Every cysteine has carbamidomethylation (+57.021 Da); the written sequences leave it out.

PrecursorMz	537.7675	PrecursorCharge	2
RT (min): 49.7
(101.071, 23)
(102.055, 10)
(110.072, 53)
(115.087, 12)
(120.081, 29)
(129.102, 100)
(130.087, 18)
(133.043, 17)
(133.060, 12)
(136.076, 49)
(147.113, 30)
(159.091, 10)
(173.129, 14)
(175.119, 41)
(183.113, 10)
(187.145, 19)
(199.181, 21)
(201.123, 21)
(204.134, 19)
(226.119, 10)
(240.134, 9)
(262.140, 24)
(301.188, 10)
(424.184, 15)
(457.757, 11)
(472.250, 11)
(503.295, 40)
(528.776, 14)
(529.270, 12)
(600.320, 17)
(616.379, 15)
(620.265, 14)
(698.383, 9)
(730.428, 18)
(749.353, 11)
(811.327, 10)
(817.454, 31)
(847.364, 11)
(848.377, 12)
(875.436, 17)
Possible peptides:
  CPSNLGTGLR	0.65
  CPSNIGTGLR	0.25
I/L variants: identical fragment masses.
Fragment assignments, taking the likeliest candidate: {"y_1 +R": 175.119, "y_5": 503.295, "y_6 +L": 616.379, "y_7 +N": 730.428, "y_8 +S": 817.454, "y_9^2 +P": 457.757, "a_1": 133.043}

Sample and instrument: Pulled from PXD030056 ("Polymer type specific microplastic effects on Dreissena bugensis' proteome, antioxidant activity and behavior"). The specimen is from Dreissena rostriformis bugensis. Experimental condition: material: digestive gland. The proteins had been digested by trypsin. Tandem mass spectra were obtained on Q Exactive HF-X.